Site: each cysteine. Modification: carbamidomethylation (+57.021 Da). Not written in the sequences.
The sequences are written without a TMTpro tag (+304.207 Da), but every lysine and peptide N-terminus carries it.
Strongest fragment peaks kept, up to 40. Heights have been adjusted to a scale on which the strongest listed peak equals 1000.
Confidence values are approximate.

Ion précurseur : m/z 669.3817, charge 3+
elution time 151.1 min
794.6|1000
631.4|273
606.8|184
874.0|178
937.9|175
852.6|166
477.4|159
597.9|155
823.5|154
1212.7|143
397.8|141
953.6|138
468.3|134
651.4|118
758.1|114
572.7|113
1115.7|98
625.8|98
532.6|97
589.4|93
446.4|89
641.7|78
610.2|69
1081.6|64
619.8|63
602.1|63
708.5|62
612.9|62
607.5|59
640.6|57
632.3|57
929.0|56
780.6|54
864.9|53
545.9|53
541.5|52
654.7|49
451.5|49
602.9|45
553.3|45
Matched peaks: b4 (794.6) | b3 (631.4) | b14²⁺ (874.0) | b15²⁺ (937.9) | b13²⁺ (823.5) | y12 (1212.7) | b4²⁺ (397.8) | b12-H2O²⁺ (758.1) | b8²⁺ (572.7) | y11 (1115.7) | b2 (532.6) | b5²⁺ (446.4) | b11-H2O²⁺ (708.5) | b3 13C (632.3) | b15-H2O²⁺ (929.0)
First choice: VQVYPPVGAMSVLTQL - 90%
Formula: C86[13C]7H153N19[15N]2O25S | Theoretical neutral mass: 2005.1243 Da | Precursor error: -0.5 ppm | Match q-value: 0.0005 | Residues the ladder does not order: V1-Q2, P6-G8, A9-L13

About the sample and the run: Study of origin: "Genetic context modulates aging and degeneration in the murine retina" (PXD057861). The sample derives from Mus musculus. Enzyme: trypsin. Fragmentation was carried out by CID, with Orbitrap Eclipse as the instrument. The fragment scans are low resolution (about ±0.5 m/z).